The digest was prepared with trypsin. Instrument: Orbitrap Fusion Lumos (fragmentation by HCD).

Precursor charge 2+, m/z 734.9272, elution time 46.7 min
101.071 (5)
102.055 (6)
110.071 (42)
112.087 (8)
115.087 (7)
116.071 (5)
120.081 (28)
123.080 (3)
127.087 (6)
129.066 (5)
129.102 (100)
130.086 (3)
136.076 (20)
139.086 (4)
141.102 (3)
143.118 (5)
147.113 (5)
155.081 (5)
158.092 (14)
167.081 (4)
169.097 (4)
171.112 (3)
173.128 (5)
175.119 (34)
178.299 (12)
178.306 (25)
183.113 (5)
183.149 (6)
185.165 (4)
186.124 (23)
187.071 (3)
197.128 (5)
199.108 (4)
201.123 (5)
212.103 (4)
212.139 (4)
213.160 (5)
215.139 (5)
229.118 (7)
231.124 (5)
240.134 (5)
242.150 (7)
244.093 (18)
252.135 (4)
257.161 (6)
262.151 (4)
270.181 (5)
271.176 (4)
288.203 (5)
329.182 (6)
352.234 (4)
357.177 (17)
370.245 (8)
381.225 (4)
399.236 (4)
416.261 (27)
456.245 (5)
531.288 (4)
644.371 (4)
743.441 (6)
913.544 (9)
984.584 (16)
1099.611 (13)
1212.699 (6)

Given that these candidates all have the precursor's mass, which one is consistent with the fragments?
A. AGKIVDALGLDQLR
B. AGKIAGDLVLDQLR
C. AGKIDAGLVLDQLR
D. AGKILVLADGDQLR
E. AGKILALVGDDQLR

It is C, AGKIDAGLVLDQLR. Ion matches (b and y): 10 for A, 11 for B, 13 for C, 9 for D and 9 for E.

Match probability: 99%
Fragment matches:
* 101.071 = a2
* 112.087 = imm. R-NH3
* 129.066 = b2
* 158.092 = y1-NH3
* 175.119 = y1
* 240.134 = b3-NH3
* 242.150 = internal-AGL
* 244.093 = internal-DAG
* 257.161 = b3
* 270.181 = internal-GLV
* 271.176 = y2-NH3
* 288.203 = y2
* 352.234 = b4-H2O
* 357.177 = internal-LDQ
* 370.245 = b4
* 399.236 = y3-NH3
* 416.261 = y3
* 456.245 = internal-VLDQ
* 531.288 = y4
* 644.371 = y5
* 743.441 = y6
* 913.544 = y8
* 984.584 = y9
* 1099.611 = y10
* 1212.699 = y11